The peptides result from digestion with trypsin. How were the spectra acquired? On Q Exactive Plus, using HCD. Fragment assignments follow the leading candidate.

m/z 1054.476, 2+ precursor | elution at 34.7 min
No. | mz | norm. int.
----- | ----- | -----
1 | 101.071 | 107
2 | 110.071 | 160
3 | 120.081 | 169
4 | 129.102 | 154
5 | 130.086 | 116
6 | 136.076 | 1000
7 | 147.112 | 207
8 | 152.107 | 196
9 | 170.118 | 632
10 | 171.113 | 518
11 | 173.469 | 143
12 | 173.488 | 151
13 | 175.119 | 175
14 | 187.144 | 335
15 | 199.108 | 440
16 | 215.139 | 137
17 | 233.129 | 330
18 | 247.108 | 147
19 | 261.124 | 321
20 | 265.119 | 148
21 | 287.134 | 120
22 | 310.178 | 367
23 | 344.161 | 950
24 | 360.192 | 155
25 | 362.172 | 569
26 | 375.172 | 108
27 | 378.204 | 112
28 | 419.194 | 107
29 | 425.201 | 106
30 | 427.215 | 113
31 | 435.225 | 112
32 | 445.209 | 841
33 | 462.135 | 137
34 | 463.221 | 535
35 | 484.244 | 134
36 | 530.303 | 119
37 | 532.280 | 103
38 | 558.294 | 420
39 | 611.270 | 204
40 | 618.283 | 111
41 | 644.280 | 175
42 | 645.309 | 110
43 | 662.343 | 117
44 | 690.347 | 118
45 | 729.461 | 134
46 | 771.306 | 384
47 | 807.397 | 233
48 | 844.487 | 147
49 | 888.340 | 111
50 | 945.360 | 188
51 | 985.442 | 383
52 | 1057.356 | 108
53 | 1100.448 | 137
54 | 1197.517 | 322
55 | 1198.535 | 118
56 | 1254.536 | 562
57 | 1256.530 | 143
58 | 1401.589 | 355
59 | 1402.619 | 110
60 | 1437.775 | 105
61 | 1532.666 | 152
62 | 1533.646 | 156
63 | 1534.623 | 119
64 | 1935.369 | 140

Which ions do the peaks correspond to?
y1 147.11 | y2 310.18 | y3 425.20 | y5 611.27 | y6 771.31 | y7 985.44 | y8 1100.45 | y9 1197.52 | y10 1254.54 | y11 1401.59 | y12 1532.67 | b2 199.11 | b3 362.17 | b4 463.22 | y1-H2O 129.10 | y1-NH3 130.09 | b3-H2O 344.16 | b4-H2O 445.21 | b5-H2O 558.29 | a2 171.11 | a4 435.23 | TI-CO internal 187.14 | TI internal 215.14 | PY-CO internal 233.13 | YT-H2O internal 247.11 | PY internal 261.12 | YT internal 265.12 | YTI-H2O internal 360.19 | K(hib)C(cam) internal 375.17 | YTI internal 378.20 | GPDK(hib) internal 484.24 | F immonium 120.08 | Y immonium 136.08

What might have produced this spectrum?
TPYTIMFGPDK(hib)C(cam)GEDYK
ID confidence: 90%

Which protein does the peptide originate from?
Calnexin (Canx, P35564), residues 184 to 200.

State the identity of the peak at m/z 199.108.
m/z 199.108 is assigned as b2, that is, the first 2 residues (TP), charge 1+.

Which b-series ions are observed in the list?
b2, b3 and b4.